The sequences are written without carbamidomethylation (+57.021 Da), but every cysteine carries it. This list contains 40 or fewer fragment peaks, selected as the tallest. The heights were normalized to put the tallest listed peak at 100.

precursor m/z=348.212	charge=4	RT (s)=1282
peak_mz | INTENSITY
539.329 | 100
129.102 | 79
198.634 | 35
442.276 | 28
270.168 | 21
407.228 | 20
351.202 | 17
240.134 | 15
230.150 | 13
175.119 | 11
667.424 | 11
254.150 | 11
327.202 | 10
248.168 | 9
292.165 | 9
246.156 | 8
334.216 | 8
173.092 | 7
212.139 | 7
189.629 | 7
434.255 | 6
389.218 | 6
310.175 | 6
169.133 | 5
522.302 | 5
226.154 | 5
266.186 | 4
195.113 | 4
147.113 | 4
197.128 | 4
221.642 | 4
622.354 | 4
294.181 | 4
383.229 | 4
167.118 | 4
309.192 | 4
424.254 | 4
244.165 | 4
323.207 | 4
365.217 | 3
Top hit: TKPPVAEKPPVAR
How sure: 98%
Also possible: nothing close
Mods: none
Calculated monoisotopic mass: 1388.8140 Da
Precursor neutral mass: 1388.819 Da
Residues whose order the peaks leave open: T1-K2, A6-E7, P10-V11
Explained peaks: {"167.118": "internal-PP-CO", "169.133": "internal-PV-CO", "175.119": "y1", "195.113": "internal-PP", "197.128": "internal-PV", "212.139": "b2-H2O", "221.642": "y4(2+)", "226.154": "internal-KP", "230.150": "b2", "246.156": "y2", "270.168": "y5(2+)", "294.181": "internal-PPV", "309.192": "b3-H2O", "310.175": "b3-NH3", "323.207": "internal-KPP", "327.202": "b3", "334.216": "y6(2+)", "365.217": "internal-PPVA", "407.228": "b4-NH3", "424.254": "b4", "434.255": "y8(2+)", "442.276": "y4", "522.302": "y5-NH3", "539.329": "y5", "622.354": "internal-PPVAEK", "667.424": "y6"}

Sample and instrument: Source species: Homo sapiens. Proteins were subjected to digestion with trypsin. Precursor fragmentation: HCD.